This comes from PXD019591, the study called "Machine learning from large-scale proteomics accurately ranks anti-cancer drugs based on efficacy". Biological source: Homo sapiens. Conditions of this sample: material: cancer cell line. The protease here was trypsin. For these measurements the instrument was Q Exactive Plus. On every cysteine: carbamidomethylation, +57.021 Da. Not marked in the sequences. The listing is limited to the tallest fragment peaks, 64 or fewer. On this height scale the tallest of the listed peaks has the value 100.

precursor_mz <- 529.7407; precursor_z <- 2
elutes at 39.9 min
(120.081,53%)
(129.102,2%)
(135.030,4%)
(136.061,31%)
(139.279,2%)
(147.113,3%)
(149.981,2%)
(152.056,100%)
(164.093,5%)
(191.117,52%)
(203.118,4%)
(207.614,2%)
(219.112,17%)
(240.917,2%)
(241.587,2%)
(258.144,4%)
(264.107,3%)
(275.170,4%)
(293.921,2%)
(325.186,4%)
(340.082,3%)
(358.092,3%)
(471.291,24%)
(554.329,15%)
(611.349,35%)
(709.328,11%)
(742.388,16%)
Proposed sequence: AFMGT[Phospho]PVQK
ID confidence: secure, 99%
Modified residues: phosphorylation on T5 | Calculated monoisotopic mass: 1057.4668 Da | Error: +0.1 ppm | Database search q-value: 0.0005 | Measured neutral mass: 1057.467 Da | Stretches of unproven order: A1-F2, G4-T5, P6-V7
What each peak is: 120.081 (Imm-F), 129.102 (y1-18), 147.113 (y1), 191.117 (a2), 219.112 (b2), 258.144 (y2-17), 275.170 (y2), 325.186 (internal-PVQ), 471.291 (y4), 554.329 (y5-98), 611.349 (y6-98), 709.328 (y6), 742.388 (y7-98)